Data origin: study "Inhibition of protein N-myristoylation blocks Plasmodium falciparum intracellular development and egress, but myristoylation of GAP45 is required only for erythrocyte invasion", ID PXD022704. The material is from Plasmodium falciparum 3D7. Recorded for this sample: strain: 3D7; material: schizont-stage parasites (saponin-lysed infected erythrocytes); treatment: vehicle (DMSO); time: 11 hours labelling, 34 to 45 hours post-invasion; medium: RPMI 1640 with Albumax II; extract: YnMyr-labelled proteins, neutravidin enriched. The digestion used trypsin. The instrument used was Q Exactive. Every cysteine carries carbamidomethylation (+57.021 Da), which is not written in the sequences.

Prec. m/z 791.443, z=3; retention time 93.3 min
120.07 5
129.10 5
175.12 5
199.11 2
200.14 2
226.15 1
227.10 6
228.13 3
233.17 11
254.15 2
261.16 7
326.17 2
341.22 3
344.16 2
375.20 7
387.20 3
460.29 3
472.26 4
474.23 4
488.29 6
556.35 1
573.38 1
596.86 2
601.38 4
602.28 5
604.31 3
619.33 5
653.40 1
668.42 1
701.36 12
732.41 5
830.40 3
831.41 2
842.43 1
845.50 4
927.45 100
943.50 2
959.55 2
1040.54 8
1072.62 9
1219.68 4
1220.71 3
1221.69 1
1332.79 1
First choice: FLNLIKPVM[Oxidation]FLLPEVQSPDR
How sure: 0.99
Mods: oxidation on M9 | Molecular formula: C111H178N26O29S | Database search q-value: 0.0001 | Species: Plasmodium falciparum | Measured neutral mass: 2371.307 Da
Marked peaks: 175.12 -> y1; 199.11 -> internal-PE-CO; 200.14 -> internal-LN-CO; 226.15 -> internal-KP; 227.10 -> internal-PE; 228.13 -> internal-LN; 233.17 -> a2; 261.16 -> b2; 326.17 -> internal-PEV; 341.22 -> internal-LNL; 344.16 -> internal-PVM[Oxidation]; 375.20 -> b3; 387.20 -> y3; 460.29 -> a4; 472.26 -> internal-KPVM[Oxidation]; 474.23 -> y4; 488.29 -> b4; 573.38 -> a5; 601.38 -> b5; 602.28 -> y5; 604.31 -> internal-PVM[Oxidation]FL; 701.36 -> y6; 830.40 -> y7; 927.45 -> y8; 1040.54 -> y9; 1072.62 -> b9; 1219.68 -> b10